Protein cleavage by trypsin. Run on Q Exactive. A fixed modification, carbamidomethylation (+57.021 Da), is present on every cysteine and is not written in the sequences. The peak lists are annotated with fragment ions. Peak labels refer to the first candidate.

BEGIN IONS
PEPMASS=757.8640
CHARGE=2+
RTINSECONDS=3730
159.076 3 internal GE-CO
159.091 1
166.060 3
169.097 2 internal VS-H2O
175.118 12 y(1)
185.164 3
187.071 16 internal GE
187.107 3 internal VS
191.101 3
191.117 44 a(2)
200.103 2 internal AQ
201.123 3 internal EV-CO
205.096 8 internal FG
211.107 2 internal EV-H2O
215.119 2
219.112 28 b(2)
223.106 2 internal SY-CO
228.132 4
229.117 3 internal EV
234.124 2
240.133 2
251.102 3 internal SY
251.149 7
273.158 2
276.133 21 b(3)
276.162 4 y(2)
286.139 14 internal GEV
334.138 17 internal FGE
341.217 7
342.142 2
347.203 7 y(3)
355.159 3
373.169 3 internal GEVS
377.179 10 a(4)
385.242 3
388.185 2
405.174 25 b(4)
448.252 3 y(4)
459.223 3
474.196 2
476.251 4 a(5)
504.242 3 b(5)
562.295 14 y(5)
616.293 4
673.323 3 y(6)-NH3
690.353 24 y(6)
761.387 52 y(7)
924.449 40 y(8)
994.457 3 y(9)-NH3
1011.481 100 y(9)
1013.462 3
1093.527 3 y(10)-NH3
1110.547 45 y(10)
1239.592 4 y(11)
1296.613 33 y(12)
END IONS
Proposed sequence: AFGEVSYAQNTATR
Probability correct: 99%
PTMs: none
Monoisotopic mass: 1513.7161 Da
Precursor error: -1.8 ppm
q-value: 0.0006
Precursor neutral mass: 1513.713 Da
Residues the ladder does not order: A1-F2